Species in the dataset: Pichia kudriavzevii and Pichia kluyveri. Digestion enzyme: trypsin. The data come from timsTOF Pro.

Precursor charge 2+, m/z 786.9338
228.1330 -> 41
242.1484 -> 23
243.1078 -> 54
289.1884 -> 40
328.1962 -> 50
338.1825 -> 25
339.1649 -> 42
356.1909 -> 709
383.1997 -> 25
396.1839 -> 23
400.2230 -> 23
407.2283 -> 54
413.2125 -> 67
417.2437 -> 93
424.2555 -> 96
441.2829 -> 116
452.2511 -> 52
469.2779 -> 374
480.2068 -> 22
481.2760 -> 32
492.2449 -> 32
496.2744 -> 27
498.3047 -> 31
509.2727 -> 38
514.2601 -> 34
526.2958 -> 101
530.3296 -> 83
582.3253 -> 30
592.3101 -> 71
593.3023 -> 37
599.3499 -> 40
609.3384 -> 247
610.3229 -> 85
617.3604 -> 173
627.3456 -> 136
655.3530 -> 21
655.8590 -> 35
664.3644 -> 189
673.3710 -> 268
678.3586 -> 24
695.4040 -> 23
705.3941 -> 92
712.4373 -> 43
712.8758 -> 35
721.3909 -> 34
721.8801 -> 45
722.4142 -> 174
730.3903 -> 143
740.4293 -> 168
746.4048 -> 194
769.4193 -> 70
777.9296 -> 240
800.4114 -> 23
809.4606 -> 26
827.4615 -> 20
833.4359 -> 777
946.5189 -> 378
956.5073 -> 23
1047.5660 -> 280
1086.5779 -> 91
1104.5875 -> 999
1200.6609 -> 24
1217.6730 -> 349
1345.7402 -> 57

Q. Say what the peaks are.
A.
| m/z | ion |
|---|---|
| 289.1884 | y3 |
| 417.2437 | y4 |
| 530.3296 | y5 |
| 617.3604 | y6 |
| 746.4048 | y7 |
| 833.4359 | y8 |
| 946.5189 | y9 |
| 1047.5660 | y10 |
| 1104.5875 | y11 |
| 1217.6730 | y12 |
| 609.3384 | y12++ |
| 1345.7402 | y13 |
| 673.3710 | y13++ |
| 730.3903 | y14++ |
| 228.1330 | b2 |
| 356.1909 | b3 |
| 469.2779 | b4 |
| 526.2958 | b5 |
| 627.3456 | b6 |
| 740.4293 | b7 |
| 827.4615 | b8 |
| 956.5073 | b9 |
| 400.2230 | y4-NH3 |
| 599.3499 | y6-H2O |
| 1086.5779 | y11-H2O |
| 664.3644 | y13-H2O++ |
| 721.3909 | y14-H2O++ |
| 721.8801 | y14-NH3++ |
| 338.1825 | b3-H2O |
| 339.1649 | b3-NH3 |
| 452.2511 | b4-NH3 |
| 509.2727 | b5-NH3 |
| 610.3229 | b6-NH3 |
| 722.4142 | b7-H2O |
| 328.1962 | a3 |
| 441.2829 | a4 |
| 498.3047 | a5 |
| 712.4373 | a7 |
| 777.9296 | prec-H2O++ |
| 242.1484 | internal QI |
| 243.1078 | internal NQ |
| 413.2125 | internal NQIG |

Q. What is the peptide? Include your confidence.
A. INQIGTISESIQAAK
Posterior probability: 0.99

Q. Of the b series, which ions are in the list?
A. b2, b3, b4, b5, b6, b7, b8 and b9.

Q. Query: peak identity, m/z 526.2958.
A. m/z 526.2958 is identified as b5, representing the first 5 residues (INQIG), charge 1+.

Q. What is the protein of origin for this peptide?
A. phosphopyruvate hydratase (DAPK24_038570, A0AAV5R7L3, Pichia kluyveri), residues 347 to 361.

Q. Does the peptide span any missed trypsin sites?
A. The peptide contains none.